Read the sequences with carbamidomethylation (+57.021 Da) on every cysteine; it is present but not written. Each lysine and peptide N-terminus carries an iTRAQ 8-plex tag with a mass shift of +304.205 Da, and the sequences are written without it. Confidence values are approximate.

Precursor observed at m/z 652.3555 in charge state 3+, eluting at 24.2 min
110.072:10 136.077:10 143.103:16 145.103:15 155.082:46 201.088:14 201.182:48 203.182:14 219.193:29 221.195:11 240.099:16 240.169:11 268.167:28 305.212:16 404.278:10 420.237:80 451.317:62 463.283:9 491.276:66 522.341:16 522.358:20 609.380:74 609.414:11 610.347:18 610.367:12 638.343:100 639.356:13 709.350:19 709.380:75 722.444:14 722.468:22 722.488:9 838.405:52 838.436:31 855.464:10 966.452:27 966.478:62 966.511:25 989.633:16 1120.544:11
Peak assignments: y(1)+ +K 451.32, y(2)+ +A 522.36, y(3)+ +S 609.38, y(4)+ +L 722.47, y(7)+ +PGL 989.63, b(1)+ +D 420.24, b(2)+ +A 491.28, b(3)+ +F 638.34, b(4)+ +A 709.38, b(5)+ +E 838.44, b(6)+ +Q 966.48, b(8)+ +PG 1120.54, a(2)+ 463.28, a(3)+ 610.35, int. PG 155.08, int. AE 201.09, int. PGL 268.17, cleaved tag 305.21, b(3)+ isotope 639.36
Rank 1: DAFAEQPGLLSAK
Conf.: near certain
Chemical formula: C74[13C]14H143N21[15N]2O26
Mass error: -27.5 ppm
Share of listed intensity explained: 66%
Bond coverage: 11 of 12
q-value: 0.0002
Precursor neutral mass: 1954.045 Da

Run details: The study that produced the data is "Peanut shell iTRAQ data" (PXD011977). organism=Arachis hypogaea. The sample: run type: fraction series; material: shell; extract: high-pH reversed-phase peptide fraction; itraq channels: mixed treatment conditions. Proteolysis was carried out with trypsin. Measurements were performed with TripleTOF 5600 as the instrument.